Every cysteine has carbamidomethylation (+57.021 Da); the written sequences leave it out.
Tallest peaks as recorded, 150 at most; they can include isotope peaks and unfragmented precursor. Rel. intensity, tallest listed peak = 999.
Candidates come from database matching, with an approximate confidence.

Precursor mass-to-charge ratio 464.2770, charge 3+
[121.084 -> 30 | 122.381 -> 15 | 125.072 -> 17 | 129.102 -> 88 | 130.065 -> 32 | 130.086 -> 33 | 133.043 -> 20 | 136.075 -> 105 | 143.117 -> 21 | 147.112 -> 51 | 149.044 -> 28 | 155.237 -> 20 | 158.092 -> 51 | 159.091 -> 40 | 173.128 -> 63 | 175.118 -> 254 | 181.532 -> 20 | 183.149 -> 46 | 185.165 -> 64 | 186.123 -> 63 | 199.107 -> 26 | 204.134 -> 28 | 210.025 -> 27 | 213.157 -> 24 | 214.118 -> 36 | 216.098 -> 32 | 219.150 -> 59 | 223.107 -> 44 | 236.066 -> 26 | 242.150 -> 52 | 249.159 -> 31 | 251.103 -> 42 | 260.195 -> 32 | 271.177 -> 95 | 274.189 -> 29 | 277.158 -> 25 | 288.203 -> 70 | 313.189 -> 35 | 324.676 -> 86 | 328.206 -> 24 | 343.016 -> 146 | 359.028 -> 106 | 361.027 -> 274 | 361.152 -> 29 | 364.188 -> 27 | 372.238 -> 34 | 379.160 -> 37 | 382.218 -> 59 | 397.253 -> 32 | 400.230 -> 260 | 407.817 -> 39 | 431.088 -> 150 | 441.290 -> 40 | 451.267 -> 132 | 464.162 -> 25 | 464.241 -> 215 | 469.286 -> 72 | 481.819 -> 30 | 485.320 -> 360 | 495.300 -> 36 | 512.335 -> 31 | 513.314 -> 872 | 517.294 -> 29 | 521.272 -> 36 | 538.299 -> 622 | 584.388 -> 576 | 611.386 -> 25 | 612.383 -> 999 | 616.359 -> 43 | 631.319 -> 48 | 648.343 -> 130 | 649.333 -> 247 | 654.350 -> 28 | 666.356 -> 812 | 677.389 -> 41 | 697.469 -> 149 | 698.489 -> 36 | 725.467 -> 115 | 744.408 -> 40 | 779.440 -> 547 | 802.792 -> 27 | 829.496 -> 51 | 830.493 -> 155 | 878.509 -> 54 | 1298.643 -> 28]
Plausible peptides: {"RAATIVLQSYLR": "possible", "RAATIVIQSYLR": "possible"}
Observed mass: 1389.809 Da
Fragment annotation for the first candidate: 136.075 -> imm Y; 158.092 -> y1-17; 175.118 -> y1; 216.098 -> internal QS; 223.107 -> internal SY-28; 242.150 -> internal LQ; 251.103 -> internal SY; 271.177 -> y2-17; 288.203 -> y2; 324.676 -> y5-18^2; 361.152 -> internal QSY-18; 364.188 -> internal SYL; 372.238 -> a4; 379.160 -> internal QSY; 382.218 -> b4-18; 400.230 -> b4; 451.267 -> y3; 485.320 -> a5; 495.300 -> b5-18; 513.314 -> b5; 521.272 -> y4-17; 538.299 -> y4; 584.388 -> a6; 612.383 -> b6; 648.343 -> y5-18; 649.333 -> y5-17; 666.356 -> y5; 697.469 -> a7; 725.467 -> b7; 779.440 -> y6; 878.509 -> y7

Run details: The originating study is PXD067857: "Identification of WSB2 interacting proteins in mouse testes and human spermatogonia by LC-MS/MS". The study's record names Homo sapiens and Mus musculus. Sample conditions: material: testis lysate; treatment: control IgG pull-down. The protease here was trypsin. Spectra were acquired on Orbitrap Fusion Lumos. Fragment peaks have been charge-reduced to 1+ wherever their charge could be determined.